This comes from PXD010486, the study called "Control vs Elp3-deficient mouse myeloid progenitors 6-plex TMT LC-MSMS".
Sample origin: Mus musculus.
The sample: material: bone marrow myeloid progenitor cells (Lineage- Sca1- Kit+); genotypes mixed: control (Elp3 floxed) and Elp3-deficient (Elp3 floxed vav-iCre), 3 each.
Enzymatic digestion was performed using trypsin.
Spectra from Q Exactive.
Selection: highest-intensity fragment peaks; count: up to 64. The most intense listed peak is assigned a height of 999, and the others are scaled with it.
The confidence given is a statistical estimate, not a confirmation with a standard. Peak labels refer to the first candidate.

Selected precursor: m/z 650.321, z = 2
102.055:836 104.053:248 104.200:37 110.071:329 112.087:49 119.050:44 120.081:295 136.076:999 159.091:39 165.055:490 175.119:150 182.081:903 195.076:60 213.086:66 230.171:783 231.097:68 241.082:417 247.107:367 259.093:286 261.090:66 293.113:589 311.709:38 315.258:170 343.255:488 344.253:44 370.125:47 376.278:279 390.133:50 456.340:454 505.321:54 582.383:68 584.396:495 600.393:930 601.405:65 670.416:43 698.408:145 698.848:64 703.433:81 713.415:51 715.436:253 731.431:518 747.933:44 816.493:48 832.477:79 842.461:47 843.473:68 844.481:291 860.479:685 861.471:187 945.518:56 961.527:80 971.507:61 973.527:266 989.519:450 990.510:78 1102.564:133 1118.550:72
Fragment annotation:
102.055 imm. E
104.053 imm. M
136.076 imm. Y
182.081 y1
230.171 intact tag
231.097 EE-CO internal
241.082 EE-H2O internal
259.093 EE internal
293.113 y2-H2O
315.258 a1
343.255 b1
456.340 b2
584.396 b3
713.415 b4-H2O
731.431 b4
832.477 a5
842.461 b5-H2O
860.479 b5
961.527 a6
971.507 b6-H2O
989.519 b6
1118.550 b7
Possible sequences: {"[TMT6plex]-ILQM[Oxidation]EEEY": "firm"}
Molecular formula: C54[13C]4H91N10[15N]O20S
Theoretical neutral mass: 1298.6267 Da
Intensity explained: 62%
Bonds covered: 7 of 7
Protein's organism: Mus musculus